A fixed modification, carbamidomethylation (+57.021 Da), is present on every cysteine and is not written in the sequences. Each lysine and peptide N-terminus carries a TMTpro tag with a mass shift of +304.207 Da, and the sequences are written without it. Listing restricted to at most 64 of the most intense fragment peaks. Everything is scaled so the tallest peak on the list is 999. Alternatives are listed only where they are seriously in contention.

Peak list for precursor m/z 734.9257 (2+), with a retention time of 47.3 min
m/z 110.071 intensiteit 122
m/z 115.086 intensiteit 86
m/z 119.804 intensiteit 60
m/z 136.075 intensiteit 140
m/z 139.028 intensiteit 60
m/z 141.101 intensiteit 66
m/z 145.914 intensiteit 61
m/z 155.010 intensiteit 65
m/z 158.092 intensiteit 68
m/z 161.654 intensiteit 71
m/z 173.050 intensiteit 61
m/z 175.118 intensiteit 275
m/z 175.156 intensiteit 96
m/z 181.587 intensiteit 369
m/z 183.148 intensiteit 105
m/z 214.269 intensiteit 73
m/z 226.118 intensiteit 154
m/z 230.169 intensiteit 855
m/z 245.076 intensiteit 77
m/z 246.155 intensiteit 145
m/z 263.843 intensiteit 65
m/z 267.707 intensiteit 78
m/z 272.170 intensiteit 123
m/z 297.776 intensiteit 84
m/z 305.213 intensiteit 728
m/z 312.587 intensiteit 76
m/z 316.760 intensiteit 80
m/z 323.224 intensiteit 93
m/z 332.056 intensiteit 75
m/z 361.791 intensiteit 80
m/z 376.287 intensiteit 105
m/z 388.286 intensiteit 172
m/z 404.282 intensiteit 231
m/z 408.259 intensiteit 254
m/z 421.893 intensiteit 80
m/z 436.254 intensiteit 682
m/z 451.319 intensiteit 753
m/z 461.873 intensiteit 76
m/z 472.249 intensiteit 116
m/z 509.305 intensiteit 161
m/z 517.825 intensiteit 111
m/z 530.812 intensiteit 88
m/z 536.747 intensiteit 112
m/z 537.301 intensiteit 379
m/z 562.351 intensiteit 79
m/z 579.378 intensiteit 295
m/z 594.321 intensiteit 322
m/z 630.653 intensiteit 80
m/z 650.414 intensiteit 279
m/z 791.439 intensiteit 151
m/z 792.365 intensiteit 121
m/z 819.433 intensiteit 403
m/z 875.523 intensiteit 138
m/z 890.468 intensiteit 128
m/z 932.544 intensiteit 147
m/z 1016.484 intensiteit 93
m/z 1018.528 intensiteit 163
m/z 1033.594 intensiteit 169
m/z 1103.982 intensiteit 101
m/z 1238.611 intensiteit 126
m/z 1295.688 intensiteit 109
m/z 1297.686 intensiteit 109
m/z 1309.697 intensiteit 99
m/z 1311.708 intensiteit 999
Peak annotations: 451.319 is y1 | 305.213 is cleaved tag | 436.254 is b1 | 819.433 is b5 | 537.301 is b2 | 594.321 is b3 | 579.378 is y2 | 650.414 is y3 | 408.259 is a1 | 1033.594 is y7 | 1018.528 is b7 | 509.305 is a2 | 791.439 is a5 | 932.544 is y6 | 875.523 is y5 | 890.468 is b6 | 562.351 is y2-NH3
Ranked matches: {"MTGPQAQK": "99%"}
Chemical formula: C51[13C]14H111N13[15N]4O18S
Calculated monoisotopic mass: 1467.8365 Da
Mass error: +0.3 ppm
Intensity explained: 44%
Bonds covered: 6 of 7
From protein: Tyrosine-protein phosphatase non-receptor type 14 (Ptpn14, Q62130)
Location: 857-864
Species: Mus musculus

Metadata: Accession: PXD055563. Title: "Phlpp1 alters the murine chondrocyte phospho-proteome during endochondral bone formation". Sample from Mus musculus. The sample: material: chondrocytes; extract: total protein (unenriched); fraction: 11. Digestion of the proteins employed trypsin. MS/MS acquired on Orbitrap Fusion Lumos.